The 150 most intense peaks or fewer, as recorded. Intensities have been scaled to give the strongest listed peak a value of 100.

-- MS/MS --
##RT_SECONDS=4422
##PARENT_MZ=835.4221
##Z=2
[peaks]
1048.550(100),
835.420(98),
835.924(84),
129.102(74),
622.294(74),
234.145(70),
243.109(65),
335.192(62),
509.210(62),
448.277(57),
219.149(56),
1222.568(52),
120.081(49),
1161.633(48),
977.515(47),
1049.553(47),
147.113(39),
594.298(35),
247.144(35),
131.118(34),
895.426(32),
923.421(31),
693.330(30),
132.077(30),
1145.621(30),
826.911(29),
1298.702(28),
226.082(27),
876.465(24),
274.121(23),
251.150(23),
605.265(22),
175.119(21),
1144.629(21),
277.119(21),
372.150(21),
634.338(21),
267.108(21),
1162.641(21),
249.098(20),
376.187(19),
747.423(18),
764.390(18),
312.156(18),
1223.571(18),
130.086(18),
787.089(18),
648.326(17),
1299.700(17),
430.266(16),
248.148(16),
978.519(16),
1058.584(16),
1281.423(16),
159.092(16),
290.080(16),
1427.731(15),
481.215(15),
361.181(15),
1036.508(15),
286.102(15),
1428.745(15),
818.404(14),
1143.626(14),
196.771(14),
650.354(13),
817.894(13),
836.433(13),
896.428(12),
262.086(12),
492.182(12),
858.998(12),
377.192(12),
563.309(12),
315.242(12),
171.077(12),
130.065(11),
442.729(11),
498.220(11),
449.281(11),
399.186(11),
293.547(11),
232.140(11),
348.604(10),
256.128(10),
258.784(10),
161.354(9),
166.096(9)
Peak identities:
147.113  y1 +K
234.145  y2 +S
335.192  y3 +T
448.277  y4 +L
634.338  y6 +AD
747.423  y7 +L
876.465  y8 +E
977.515  y9 +T
1048.550  y10 +A
1161.633  y11 +L
1298.702  y12 +H
1427.731  y13 +E
243.109  b2 +NQ
372.150  b3 +E
509.210  b4 +H
622.294  b5 +L
693.330  b6 +A
923.421  b8 +TE
1036.508  b9 +L
1222.568  b11 +AD
129.102  y1-H2O
130.086  y1-NH3
430.266  y4-H2O
1143.626  y11-H2O
226.082  b2-NH3
492.182  b4-NH3
605.265  b5-NH3
481.215  a4
594.298  a5
895.426  a8
826.911  p-NH3²⁺
835.420  p²⁺
249.098  internal EH-H2O
251.150  internal HL
267.108  internal EH
449.281  y4 isotope
835.924  p²⁺ isotope
836.433  p²⁺ 2nd isotope
896.428  a8 isotope
978.519  y9 isotope
1049.553  y10 isotope
1162.641  y11 isotope
1223.571  b11 isotope
1299.700  y12 isotope
1428.745  y13 isotope
Proposed sequence: NQEHLATELADLTSK
Match probability: 0.99
PTMs: none
Precursor mass error: -1.3 ppm
Intensity explained: 68%
Cleavages seen: 12 of 14
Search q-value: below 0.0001
Protein's organism: Dicentrarchus labrax
Residues whose order the peaks leave open: N1-Q2, A10-D11

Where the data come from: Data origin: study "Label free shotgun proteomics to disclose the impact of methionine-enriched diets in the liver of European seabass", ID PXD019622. Sample: Dicentrarchus labrax. The sample: material: liver; time: 85 days of feeding. enzyme=trypsin. The measurements were made on Q Exactive.